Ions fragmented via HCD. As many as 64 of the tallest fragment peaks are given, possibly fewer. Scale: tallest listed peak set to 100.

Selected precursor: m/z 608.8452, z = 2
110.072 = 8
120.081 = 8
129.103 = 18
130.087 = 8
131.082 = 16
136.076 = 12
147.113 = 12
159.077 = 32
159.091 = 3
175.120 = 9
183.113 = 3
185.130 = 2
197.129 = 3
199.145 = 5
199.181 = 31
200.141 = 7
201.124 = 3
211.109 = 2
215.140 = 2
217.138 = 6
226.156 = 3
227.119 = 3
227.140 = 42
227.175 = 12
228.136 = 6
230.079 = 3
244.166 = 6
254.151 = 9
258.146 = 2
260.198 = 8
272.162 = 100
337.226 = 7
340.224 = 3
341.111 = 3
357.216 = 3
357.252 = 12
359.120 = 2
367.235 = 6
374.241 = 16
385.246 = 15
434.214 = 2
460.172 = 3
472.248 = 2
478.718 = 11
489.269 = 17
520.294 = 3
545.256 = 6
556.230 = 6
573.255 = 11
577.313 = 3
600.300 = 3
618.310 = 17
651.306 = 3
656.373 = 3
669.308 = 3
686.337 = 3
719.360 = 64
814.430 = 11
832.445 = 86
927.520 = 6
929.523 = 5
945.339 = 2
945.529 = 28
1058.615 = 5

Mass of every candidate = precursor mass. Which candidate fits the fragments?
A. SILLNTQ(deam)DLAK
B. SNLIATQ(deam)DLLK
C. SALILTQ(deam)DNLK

SALILTQ(deam)DNLK, candidate C.

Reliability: very strong
Explained peaks: y1-H2O+ at 129.103 | y1-NH3+ at 130.087 | a2+ at 131.082 | y1+ at 147.113 | b2+ at 159.077 | AL internal at 185.130 | LT-H2O internal at 197.129 | LI-CO internal at 199.181 | NL-CO internal at 200.141 | LT internal at 215.140 | LI internal at 227.175 | NL internal at 228.136 | DN internal at 230.079 | a3+ at 244.166 | b3-H2O+ at 254.151 | y2+ at 260.198 | b3+ at 272.162 | y3-NH3+ at 357.216 | a4+ at 357.252 | Q(deam)DN internal at 359.120 | b4-H2O+ at 367.235 | y3+ at 374.241 | b4+ at 385.246 | TQ(deam)DN internal at 460.172 | y4+ at 489.269 | y5-H2O+ at 600.300 | y5+ at 618.310 | y6+ at 719.360 | y7-H2O+ at 814.430 | y7+ at 832.445 | y8-H2O+ at 927.520 | y8+ at 945.529 | y9+ at 1058.615